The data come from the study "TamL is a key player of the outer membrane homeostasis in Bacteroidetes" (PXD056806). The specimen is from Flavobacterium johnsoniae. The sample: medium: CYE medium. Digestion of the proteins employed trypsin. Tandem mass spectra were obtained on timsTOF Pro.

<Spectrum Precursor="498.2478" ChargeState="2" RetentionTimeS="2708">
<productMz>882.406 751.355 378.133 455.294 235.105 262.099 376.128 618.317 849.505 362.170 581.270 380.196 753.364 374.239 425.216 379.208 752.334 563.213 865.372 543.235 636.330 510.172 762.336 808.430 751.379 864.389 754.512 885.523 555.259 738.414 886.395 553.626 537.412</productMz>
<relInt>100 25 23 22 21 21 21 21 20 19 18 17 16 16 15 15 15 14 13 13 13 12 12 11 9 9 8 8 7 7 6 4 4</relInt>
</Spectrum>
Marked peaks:
  362.17 internal FDV
  374.24 y(3)
  618.32 y(5)-H2O
  636.33 y(5)
  751.36 y(6)
  864.39 y(7)-H2O
  865.37 y(7)-NH3
  882.41 y(7)
Candidate: IMDFDVQK
Est. probability: 0.98
Mods: none
Error: +1.7 ppm
Protein match: non-specific protein-tyrosine kinase (wzc, A5FN22)
Residues: 332-339
Organism: Flavobacterium johnsoniae
Order not shown by the fragments: F4-D5, V6-K8